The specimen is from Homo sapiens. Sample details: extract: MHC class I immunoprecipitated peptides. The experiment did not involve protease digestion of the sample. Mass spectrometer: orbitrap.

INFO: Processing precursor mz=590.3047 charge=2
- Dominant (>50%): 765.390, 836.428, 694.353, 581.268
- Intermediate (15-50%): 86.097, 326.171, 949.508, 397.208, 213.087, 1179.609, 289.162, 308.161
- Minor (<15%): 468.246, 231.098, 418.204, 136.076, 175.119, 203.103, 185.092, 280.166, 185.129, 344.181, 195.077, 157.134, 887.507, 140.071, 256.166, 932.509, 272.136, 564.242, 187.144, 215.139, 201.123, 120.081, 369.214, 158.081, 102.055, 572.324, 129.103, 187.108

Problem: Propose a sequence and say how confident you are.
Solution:
* ETLAALYENR: 99%

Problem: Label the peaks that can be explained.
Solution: 86.097 = imm L/I, 102.055 = a_1, 136.076 = imm Y, 157.134 = int(LA-CO), 175.119 = y_1, 185.129 = int(LA), 187.144 = int(TL-CO), 203.103 = a_2, 213.087 = b_2-H2O, 215.139 = int(TL), 231.098 = b_2, 256.166 = int(LAA), 272.136 = y_2-NH3, 289.162 = y_2, 326.171 = b_3-H2O, 344.181 = b_3, 397.208 = b_4-H2O, 418.204 = y_3, 468.246 = b_5-H2O, 564.242 = y_4-NH3, 581.268 = y_4, 694.353 = y_5, 765.390 = y_6, 836.428 = y_7, 949.508 = y_8, 1179.609 = precursor

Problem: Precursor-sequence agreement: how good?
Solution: Error +1.4 ppm vs. calculated m/z 590.3039.

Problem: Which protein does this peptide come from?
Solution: Formin-1 (FMN1, Q68DA7), residues 1088 to 1097.

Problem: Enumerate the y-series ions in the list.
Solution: y1, y2, y3, y4, y5, y6, y7 and y8.

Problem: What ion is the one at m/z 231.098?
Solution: The m/z 231.098 peak is b_2, meaning the first 2 residues (ET), charge 1+.